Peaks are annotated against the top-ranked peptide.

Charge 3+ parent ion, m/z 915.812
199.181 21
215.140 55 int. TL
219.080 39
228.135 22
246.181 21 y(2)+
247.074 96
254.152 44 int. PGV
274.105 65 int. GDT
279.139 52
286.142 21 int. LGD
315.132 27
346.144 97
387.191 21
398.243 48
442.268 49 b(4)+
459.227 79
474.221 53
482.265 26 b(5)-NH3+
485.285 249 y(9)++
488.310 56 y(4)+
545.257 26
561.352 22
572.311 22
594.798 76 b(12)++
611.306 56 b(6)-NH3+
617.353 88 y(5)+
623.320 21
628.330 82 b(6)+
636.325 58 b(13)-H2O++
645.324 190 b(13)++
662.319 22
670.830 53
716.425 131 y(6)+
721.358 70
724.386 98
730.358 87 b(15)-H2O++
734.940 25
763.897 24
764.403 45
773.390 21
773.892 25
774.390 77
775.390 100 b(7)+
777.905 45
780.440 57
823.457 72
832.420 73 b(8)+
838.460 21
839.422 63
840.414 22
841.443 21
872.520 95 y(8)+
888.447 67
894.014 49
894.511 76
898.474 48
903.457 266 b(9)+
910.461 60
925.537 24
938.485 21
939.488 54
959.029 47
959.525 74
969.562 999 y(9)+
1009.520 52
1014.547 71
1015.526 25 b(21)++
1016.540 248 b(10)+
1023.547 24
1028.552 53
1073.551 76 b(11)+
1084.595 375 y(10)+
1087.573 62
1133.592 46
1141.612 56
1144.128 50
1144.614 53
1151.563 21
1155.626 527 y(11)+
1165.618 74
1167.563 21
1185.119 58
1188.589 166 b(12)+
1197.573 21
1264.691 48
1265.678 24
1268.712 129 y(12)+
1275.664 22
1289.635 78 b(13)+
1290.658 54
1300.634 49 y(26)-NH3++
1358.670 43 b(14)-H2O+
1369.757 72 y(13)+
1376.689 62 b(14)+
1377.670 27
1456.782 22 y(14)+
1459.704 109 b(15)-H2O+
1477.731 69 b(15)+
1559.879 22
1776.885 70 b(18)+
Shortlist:
- KIAEGEFGALGDTSTLADPGVVEELVK (prob. 99%)
Mods: none | Molecular formula: C121H197N29O43 | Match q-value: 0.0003 | Source protein: Acetyl-coenzyme A synthetase (acs, A0ABX6EJQ9)

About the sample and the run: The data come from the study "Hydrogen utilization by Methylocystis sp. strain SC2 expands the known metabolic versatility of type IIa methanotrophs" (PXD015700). This sample is of Methylocystis hydrogenophila origin. Digested with trypsin. Spectra from Q Exactive.